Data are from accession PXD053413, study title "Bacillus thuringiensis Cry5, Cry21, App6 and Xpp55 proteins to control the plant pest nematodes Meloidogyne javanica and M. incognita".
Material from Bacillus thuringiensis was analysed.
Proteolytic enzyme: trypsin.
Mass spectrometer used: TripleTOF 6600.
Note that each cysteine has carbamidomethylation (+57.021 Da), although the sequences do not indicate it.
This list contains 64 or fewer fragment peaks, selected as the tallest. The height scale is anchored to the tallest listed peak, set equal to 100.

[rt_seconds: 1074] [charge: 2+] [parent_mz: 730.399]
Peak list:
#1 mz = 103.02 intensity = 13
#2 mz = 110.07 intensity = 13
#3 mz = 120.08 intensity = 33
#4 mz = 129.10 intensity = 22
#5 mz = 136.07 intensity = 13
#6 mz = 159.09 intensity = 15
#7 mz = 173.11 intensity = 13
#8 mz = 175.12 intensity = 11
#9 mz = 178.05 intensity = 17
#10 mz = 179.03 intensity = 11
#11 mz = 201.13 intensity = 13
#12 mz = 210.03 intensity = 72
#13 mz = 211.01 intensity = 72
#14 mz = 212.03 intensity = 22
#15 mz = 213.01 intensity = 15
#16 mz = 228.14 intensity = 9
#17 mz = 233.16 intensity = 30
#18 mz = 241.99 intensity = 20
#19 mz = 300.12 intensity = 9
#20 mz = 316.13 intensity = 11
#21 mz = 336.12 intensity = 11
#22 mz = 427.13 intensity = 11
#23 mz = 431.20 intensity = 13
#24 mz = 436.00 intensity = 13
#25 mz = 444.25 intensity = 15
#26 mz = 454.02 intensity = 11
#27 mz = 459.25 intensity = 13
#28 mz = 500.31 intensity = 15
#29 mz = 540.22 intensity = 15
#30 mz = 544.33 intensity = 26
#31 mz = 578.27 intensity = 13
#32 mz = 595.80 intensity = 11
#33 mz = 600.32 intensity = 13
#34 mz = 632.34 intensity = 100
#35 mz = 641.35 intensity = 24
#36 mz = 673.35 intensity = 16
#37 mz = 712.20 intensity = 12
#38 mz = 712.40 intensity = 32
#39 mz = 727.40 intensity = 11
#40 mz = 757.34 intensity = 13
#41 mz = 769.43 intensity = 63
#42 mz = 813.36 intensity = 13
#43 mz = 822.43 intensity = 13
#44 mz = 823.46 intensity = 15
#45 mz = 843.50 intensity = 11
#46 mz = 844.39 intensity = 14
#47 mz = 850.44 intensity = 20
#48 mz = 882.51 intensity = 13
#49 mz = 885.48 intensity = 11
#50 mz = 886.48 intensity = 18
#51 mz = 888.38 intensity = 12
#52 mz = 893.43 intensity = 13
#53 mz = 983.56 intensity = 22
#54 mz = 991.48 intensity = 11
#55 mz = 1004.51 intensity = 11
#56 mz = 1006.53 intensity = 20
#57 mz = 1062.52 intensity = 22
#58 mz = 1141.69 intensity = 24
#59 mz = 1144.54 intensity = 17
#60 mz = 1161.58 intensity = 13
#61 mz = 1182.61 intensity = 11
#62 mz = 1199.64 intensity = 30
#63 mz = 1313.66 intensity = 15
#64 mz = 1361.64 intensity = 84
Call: FLSETIGPRPGGTK
P(correct): 0.99
Modified residues: none
Molecular formula: C65H106N18O20
Calculated monoisotopic mass: 1458.7831 Da
Matched intensity: 23%
Precursor neutral mass: 1458.783 Da
Assignments:
459.25 y5
712.40 y7
769.43 y8
882.51 y9
983.56 y10
1199.64 y12
600.32 y12 2+
578.27 b5
1313.66 b13
1182.61 y12-NH3
673.35 b6-H2O
233.16 a2
120.08 F immonium